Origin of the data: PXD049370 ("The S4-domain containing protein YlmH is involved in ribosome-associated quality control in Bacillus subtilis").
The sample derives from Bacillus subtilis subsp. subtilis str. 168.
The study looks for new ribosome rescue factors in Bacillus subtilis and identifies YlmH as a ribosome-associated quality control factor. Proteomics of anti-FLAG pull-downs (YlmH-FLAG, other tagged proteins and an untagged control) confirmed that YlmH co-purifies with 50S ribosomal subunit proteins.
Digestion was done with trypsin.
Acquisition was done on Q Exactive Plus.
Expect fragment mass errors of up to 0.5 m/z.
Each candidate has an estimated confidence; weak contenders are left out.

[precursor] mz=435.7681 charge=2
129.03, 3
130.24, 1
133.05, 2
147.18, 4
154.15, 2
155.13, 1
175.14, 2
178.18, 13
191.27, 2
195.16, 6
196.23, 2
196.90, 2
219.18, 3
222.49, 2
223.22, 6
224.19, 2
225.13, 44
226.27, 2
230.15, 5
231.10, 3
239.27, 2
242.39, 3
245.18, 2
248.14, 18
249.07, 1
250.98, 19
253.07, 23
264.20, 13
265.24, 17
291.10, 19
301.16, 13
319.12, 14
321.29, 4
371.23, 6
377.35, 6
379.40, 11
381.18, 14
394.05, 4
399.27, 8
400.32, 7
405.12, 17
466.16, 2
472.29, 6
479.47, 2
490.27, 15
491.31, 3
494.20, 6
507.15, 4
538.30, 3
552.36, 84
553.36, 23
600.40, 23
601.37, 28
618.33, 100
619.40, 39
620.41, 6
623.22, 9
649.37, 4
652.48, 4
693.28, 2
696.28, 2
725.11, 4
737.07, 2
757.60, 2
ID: unidentified
Observed mass: 869.522 Da